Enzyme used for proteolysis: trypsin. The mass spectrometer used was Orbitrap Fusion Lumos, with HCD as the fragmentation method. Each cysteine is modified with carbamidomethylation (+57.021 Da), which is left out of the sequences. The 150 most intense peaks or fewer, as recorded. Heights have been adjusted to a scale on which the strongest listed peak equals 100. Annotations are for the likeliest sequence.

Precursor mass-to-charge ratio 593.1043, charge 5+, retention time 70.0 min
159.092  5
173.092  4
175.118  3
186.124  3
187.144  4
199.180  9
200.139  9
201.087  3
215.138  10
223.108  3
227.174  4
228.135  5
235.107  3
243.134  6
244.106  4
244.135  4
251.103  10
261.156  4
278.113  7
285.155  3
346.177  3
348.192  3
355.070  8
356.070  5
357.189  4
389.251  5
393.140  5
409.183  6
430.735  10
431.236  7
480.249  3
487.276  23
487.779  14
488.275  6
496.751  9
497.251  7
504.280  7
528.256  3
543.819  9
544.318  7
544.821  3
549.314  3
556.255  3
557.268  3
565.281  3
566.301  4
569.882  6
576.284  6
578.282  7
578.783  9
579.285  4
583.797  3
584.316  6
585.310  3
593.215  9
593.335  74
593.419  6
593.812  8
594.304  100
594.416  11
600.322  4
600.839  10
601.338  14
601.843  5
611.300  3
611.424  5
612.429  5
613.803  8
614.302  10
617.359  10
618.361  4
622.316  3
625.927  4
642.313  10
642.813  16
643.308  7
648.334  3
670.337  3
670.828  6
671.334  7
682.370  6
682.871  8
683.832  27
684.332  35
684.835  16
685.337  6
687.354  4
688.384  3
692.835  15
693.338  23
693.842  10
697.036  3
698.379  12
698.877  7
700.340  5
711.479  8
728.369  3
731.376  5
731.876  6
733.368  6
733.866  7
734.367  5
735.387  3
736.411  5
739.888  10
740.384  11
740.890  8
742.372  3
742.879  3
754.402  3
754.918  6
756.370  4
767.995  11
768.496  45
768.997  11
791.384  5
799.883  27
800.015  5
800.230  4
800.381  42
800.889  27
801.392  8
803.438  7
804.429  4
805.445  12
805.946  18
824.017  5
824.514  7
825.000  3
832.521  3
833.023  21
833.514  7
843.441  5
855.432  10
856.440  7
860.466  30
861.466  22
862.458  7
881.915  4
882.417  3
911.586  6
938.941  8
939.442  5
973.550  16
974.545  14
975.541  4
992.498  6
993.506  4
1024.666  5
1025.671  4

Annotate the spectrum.
261.16 [y2], 389.25 [y3], 504.28 [y4], 617.36 [y5], 803.44 [y6], 860.47 [y7], 430.74 [y7(2+)], 973.55 [y8], 487.28 [y8(2+)], 543.82 [y9(2+)], 600.84 [y10(2+)], 682.37 [y11(2+)], 739.89 [y12(2+)], 201.09 [b2], 409.18 [b4], 556.26 [b5], 756.37 [b7], 855.43 [b8], 992.50 [b9], 496.75 [b9(2+)], 578.28 [b10(2+)], 613.80 [b11(2+)], 642.31 [b12(2+)], 692.84 [b13(2+)], 742.37 [b14(2+)], 799.88 [b15(2+)], 843.44 [y7-NH3], 731.38 [y12-NH3(2+)], 683.83 [b13-H2O(2+)], 733.37 [b14-H2O(2+)], 173.09 [a2], 528.26 [a5], 728.37 [a7], 348.19 [internal-FSL], 393.14 [internal-DYN], 159.09 [W immonium], 431.24 [y7(2+) iso1], 487.78 [y8(2+) iso1], 497.25 [b9(2+) iso1], 544.32 [y9(2+) iso1], 544.82 [y9(2+) iso2], 578.78 [b10(2+) iso1], 579.29 [b10(2+) iso2], 601.34 [y10(2+) iso1], 601.84 [y10(2+) iso2], 614.30 [b11(2+) iso1], 618.36 [y5 iso1], 682.87 [y11(2+) iso1], 684.33 [b13-H2O(2+) iso1], 684.84 [b13-H2O(2+) iso2], 685.34 [b13-H2O(2+) iso3], 693.34 [b13(2+) iso1], 693.84 [b13(2+) iso2], 731.88 [y12-NH3(2+) iso1], 733.87 [b14-H2O(2+) iso1], 734.37 [b14-H2O(2+) iso2], 740.38 [y12(2+) iso1], 740.89 [y12(2+) iso2], 742.88 [b14(2+) iso1], 800.38 [b15(2+) iso1], 800.89 [b15(2+) iso2], 801.39 [b15(2+) iso3], 856.44 [b8 iso1], 861.47 [y7 iso1], 974.55 [y8 iso1], 975.54 [y8 iso2], 993.51 [b9 iso1]

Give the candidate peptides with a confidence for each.
AEAHFSLVHYAGTVDYNIIGWLDKNK
Confidence: confident
Other contenders: nothing close

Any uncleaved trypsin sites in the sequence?
1 skipped, after K24.

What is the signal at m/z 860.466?
The signal at m/z 860.466 corresponds to y7, namely the last 7 residues (GWLDKNK), charge 1+.

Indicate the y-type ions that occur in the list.
y2, y3, y4, y5, y6, y7, y8, y9, y10, y11 and y12.